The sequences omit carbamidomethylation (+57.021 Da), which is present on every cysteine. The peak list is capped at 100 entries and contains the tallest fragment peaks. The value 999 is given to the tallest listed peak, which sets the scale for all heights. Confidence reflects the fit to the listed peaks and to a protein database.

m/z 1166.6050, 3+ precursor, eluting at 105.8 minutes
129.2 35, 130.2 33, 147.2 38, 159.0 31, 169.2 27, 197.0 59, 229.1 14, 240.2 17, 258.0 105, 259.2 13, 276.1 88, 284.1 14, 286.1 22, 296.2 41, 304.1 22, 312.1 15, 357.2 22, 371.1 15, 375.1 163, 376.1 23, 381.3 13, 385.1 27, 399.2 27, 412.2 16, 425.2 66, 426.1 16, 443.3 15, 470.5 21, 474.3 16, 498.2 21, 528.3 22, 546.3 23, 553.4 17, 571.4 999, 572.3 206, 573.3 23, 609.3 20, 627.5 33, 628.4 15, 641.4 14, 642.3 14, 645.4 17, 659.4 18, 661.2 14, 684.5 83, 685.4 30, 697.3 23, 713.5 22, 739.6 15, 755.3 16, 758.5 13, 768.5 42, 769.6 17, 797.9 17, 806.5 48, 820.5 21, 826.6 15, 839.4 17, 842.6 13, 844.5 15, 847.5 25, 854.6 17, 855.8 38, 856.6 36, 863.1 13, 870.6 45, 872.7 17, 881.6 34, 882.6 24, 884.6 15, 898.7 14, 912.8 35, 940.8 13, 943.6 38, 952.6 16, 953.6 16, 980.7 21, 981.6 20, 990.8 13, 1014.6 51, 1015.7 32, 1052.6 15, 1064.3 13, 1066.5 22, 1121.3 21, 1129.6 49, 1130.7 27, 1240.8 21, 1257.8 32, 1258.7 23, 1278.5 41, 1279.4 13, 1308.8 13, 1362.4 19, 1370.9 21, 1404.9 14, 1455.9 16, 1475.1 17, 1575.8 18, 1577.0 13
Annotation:
m/z 571.4: y5
m/z 572.3: y5 iso1
m/z 375.1: y3 or a4
m/z 258.0: y2-H2O
m/z 276.1: y2
m/z 684.5: y6
m/z 1014.6: y9
m/z 1129.6: y10
m/z 870.6: y7
m/z 147.2: y1
m/z 943.6: b9
m/z 129.2: y1-H2O
m/z 1015.7: y9 iso1
m/z 1257.8: y11
m/z 685.4: y6 iso1
m/z 169.2: b2-H2O
m/z 385.1: b4-H2O
m/z 1130.7: y10 iso1
m/z 1258.7: y11 iso1
m/z 357.2: y3-H2O
m/z 1121.3: b21++
m/z 1240.8: y11-NH3
m/z 1370.9: y25++
Peptide call: VSESIEINAPADKVWAIVGNFQDGSWIPVVEK (near certain)
Modified residues: none | Elemental formula: C160H245N39O49 | Calculated monoisotopic mass: 3496.7878 Da | Mass error: +1.5 ppm | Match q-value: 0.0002 | Neutral mass: 3496.793 Da | Residues the ladder does not order: V1-I7, N8-A9, P10-F21, G24-S25, P28-V30

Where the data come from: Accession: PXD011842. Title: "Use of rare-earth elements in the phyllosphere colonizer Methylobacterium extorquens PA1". The sample was taken from Methylorubrum extorquens PA1. The sample: strain: PA1; material: bacterial cells. Proteolytic enzyme: trypsin. The fragmentation method was HCD, and the measurements were made on Orbitrap Fusion. The fragment scans are low resolution (about ±0.5 m/z).